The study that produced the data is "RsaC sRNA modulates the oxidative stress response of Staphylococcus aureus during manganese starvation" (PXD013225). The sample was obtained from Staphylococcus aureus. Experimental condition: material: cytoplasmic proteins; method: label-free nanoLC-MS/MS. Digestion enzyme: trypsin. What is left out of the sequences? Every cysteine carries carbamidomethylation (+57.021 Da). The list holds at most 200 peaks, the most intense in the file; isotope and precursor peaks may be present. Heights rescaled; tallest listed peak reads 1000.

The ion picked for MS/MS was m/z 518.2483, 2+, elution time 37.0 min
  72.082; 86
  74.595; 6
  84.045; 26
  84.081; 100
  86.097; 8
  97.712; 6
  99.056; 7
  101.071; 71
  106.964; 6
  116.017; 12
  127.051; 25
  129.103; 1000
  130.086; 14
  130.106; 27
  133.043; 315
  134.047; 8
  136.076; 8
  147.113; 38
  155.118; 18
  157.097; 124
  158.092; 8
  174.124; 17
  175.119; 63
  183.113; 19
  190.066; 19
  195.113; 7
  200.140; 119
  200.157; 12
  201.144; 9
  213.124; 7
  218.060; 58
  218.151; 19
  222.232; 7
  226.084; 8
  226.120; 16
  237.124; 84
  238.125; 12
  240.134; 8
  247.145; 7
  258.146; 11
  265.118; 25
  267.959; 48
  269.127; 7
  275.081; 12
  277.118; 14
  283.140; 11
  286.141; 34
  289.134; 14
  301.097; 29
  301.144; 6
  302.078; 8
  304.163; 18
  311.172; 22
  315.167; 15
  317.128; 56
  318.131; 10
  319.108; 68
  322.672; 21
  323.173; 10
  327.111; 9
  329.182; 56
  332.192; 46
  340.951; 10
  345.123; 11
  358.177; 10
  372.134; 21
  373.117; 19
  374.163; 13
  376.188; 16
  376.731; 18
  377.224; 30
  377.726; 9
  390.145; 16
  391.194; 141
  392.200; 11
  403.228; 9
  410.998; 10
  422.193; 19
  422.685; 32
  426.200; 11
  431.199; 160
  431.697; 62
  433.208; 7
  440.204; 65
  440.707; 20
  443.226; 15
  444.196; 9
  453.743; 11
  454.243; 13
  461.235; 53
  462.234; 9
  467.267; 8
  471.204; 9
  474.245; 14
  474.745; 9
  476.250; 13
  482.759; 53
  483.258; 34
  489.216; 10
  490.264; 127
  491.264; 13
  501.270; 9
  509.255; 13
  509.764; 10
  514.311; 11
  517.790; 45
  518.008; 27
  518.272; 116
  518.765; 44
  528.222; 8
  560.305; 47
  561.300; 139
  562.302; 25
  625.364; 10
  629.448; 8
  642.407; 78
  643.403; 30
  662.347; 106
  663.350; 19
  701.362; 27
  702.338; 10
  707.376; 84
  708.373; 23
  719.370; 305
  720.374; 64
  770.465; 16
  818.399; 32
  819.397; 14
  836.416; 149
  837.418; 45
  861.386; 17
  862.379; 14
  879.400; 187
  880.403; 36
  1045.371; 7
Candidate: GVCGTAVSER [0.99]
Mods: only the fixed ones
Theoretical neutral mass: 1034.4815 Da
Intensity explained: 62%
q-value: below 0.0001
Measured neutral mass: 1034.482 Da
Order not shown by the fragments: G1-V2
Ion assignments: 72.082 immonium V, 84.045 immonium E-H2O, 129.103 a2, 130.106 a2 iso1, 133.043 immonium C(cam), 134.047 immonium C(cam) iso1, 157.097 b2, 158.092 y1-NH3, 175.119 y1, 190.066 internal CG-CO, 218.060 internal CG, 240.134 internal AVS-H2O, 258.146 internal AVS, 289.134 a3, 301.097 internal CGT-H2O, 304.163 y2, 317.128 b3, 318.131 b3 iso1, 319.108 internal CGT, 322.672 y6-H2O++, 323.173 y6-H2O++ iso1, 329.182 internal GTAV, 390.145 internal CGTA, 391.194 y3, 392.200 y3 iso1, 431.199 y8-H2O++, 431.697 y8-H2O++ iso1, 440.204 y8++, 440.707 y8++ iso1, 490.264 y4, 491.264 y4 iso1, 528.222 b6-H2O, 561.300 y5, 562.302 y5 iso1, 662.347 y6, 663.350 y6 iso1, 701.362 y7-H2O, 702.338 y7-NH3, 719.370 y7, 720.374 y7 iso1, 861.386 b9, 862.379 y8-NH3, 879.400 y8, 880.403 y8 iso1